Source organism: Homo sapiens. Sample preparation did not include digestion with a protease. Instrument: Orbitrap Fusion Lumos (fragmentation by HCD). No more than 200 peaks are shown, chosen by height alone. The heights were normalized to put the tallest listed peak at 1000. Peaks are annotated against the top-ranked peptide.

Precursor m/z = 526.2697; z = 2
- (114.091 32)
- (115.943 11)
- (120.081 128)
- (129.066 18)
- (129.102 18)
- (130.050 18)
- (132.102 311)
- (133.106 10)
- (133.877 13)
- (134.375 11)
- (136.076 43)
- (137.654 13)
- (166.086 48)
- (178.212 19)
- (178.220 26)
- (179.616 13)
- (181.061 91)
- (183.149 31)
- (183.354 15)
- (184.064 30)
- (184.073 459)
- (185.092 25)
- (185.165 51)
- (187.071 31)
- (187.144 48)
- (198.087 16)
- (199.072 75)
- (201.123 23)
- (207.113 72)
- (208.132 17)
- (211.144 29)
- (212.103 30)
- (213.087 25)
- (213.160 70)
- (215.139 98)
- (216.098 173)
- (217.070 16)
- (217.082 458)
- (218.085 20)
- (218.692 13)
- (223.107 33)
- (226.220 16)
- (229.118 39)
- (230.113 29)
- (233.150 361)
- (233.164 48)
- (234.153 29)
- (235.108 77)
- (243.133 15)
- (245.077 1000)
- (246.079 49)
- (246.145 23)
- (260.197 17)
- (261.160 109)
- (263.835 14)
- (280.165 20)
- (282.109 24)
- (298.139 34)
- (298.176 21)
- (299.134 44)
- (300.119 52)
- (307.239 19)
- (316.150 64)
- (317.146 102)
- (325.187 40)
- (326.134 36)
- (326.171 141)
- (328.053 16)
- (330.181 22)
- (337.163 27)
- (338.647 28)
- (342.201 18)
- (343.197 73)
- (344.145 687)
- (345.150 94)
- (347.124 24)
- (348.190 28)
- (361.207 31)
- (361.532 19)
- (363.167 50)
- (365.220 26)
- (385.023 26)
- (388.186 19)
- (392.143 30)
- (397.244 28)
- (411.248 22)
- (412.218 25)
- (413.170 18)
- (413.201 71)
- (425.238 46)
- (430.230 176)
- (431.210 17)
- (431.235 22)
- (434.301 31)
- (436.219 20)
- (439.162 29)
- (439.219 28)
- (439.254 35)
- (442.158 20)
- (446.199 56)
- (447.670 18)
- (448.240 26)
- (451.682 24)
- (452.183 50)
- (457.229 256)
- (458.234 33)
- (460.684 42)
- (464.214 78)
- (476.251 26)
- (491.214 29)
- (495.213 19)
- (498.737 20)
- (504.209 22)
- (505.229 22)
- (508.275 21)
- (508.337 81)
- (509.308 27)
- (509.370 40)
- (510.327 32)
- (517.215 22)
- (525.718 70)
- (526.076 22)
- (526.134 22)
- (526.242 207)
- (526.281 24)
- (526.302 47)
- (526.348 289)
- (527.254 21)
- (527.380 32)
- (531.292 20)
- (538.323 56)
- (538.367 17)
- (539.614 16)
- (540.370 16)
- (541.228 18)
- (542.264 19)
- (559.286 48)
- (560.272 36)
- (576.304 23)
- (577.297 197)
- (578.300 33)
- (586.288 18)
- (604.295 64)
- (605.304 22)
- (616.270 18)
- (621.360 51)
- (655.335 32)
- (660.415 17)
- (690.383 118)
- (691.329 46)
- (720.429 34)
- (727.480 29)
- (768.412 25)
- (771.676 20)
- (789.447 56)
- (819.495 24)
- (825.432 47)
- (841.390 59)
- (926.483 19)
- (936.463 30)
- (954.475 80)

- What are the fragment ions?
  [(132.102, "y1 +L"), (233.150, "y2 +T"), (361.207, "y3 +Q"), (448.240, "y4 +S"), (245.077, "b2 +DE"), (344.145, "b3 +V"), (457.229, "b4 +L"), (604.295, "b5 +F"), (691.329, "b6 +S"), (114.091, "y1-H2O"), (215.139, "y2-H2O"), (343.197, "y3-H2O"), (430.230, "y4-H2O"), (431.210, "y4-NH3"), (577.297, "y5-H2O"), (690.383, "y6-H2O"), (789.447, "y7-H2O"), (326.134, "b3-H2O"), (439.219, "b4-H2O"), (586.288, "b5-H2O"), (217.082, "a2"), (316.150, "a3"), (576.304, "a5"), (185.165, "internal VL-CO"), (198.087, "internal SQ-H2O"), (201.123, "internal EV-CO"), (207.113, "internal FS-CO"), (212.103, "internal QT-H2O"), (213.160, "internal VL"), (216.098, "internal SQ"), (229.118, "internal EV"), (230.113, "internal QT"), (233.164, "internal LF-CO"), (235.108, "internal FS"), (261.160, "internal LF"), (299.134, "internal SQT-H2O"), (317.146, "internal SQT"), (330.181, "internal LFS-H2O"), (342.201, "internal EVL"), (348.190, "internal LFS"), (363.167, "internal FSQ"), (464.214, "internal FSQT"), (476.251, "internal LFSQ"), (120.081, "immonium F"), (133.106, "y1 isotope"), (218.085, "a2 isotope"), (234.153, "y2 isotope"), (246.079, "b2 isotope"), (345.150, "b3 isotope"), (431.235, "y4-H2O isotope"), (458.234, "b4 isotope"), (578.300, "y5-H2O isotope"), (605.304, "b5 isotope")]

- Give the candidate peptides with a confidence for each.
  DEVLFSQTL, probability 0.99

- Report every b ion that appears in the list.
  b2, b3, b4, b5 and b6.

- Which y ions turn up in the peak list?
  y1, y2, y3 and y4.

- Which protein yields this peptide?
  Phosphorylase b kinase regulatory subunit beta (PHKB, Q93100), residues 309 to 317.